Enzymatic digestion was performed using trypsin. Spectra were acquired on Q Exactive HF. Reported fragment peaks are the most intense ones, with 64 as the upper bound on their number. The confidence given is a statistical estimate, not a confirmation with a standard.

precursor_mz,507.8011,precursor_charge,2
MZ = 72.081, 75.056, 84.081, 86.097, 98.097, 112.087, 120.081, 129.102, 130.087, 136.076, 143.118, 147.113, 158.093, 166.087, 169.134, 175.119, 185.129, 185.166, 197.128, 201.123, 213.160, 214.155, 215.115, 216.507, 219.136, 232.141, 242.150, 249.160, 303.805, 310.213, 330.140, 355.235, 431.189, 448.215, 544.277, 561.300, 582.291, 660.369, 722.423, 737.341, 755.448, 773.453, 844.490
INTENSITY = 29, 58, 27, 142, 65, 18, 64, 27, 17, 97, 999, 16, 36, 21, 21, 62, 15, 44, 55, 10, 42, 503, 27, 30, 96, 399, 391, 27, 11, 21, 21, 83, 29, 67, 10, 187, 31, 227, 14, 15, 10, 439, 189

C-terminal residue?
R, arginine.

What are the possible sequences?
{"(cam)-IALVITDGR": 0.85}

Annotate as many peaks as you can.
ion	m/z
y1	175.119
y2	232.141
y4	448.215
y5	561.300
y6	660.369
y7	773.453
y8	844.490
b2	242.150
b3	355.235
y1-NH3	158.093
y2-NH3	215.115
y3-NH3	330.140
y4-NH3	431.189
y5-NH3	544.277
y7-H2O	755.448
a1	143.118
a2	214.155
int AL	185.129
int LV-CO	185.166
int LV	213.160
Imm-V	72.081
Imm-L/I	86.097
Imm-R-NH3	112.087

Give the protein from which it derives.
Collagen alpha-1(VI) chain (Col6a1, Q04857), residues 722 to 730.

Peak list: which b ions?
b2 and b3.

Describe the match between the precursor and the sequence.
The theoretical m/z is 507.8007, which gives an error of +0.7 ppm.

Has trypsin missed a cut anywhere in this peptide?
Count: 0.